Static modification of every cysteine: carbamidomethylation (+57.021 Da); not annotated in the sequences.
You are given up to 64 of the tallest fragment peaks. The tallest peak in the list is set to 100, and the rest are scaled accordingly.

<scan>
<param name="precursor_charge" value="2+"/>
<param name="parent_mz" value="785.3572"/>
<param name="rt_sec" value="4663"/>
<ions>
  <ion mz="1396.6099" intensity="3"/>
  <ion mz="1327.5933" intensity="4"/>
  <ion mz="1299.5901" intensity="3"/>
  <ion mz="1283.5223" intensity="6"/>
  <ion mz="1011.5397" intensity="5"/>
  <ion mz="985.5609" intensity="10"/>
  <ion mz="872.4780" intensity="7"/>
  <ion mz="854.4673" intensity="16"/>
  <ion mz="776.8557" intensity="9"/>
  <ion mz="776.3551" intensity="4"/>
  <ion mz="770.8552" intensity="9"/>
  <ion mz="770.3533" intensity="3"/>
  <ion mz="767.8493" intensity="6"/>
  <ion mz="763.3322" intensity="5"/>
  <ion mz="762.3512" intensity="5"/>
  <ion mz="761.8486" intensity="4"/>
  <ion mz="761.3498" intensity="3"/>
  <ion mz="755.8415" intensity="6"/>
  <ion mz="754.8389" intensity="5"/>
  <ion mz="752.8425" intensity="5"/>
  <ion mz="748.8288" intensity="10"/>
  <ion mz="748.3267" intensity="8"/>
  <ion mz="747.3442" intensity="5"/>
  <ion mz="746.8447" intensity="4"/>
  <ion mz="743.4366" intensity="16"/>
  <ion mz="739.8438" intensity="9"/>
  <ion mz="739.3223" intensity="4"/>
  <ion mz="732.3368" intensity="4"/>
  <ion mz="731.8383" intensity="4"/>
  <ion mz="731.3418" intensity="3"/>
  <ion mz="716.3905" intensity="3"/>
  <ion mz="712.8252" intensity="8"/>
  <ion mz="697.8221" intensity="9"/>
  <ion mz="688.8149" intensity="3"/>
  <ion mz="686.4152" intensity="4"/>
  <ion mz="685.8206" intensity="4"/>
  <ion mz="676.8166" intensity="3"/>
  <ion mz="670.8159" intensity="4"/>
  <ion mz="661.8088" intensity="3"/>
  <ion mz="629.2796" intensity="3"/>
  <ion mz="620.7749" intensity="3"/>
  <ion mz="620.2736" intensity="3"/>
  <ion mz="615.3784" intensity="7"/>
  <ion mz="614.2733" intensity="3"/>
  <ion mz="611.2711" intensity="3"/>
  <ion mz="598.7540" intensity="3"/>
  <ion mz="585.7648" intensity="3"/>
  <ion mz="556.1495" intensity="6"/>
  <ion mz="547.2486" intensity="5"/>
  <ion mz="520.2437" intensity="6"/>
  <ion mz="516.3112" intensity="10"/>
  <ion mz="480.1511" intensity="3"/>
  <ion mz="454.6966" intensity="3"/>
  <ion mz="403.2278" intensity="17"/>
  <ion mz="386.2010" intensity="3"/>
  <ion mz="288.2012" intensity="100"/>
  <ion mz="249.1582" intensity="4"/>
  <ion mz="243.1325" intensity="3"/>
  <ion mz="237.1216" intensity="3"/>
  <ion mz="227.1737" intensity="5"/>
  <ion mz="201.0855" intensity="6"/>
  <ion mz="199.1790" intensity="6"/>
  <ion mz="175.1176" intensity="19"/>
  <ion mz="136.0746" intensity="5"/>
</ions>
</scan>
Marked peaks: no ion series assigned
What it could be: unknown
Observed mass: 1568.700 Da

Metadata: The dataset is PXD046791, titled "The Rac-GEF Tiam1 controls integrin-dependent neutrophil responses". Taxon: Mus musculus. The study asks how the Rac-GEF Tiam1 controls neutrophil adhesion, migration and effector responses. Proteins binding nucleotide-free GST-Rac1-G15A were pulled down from fMLP-stimulated wild type and Tiam1 knockout mouse neutrophils and identified by mass spectrometry. Experimental condition: material: neutrophils; treatment: fMLP; bait GST-Rac1-G15A; extract: GST-Rac1-G15A pull-down, high-pH reversed-phase fractions. Peptides were generated by digestion with trypsin. These are HCD spectra acquired on Orbitrap Fusion Lumos.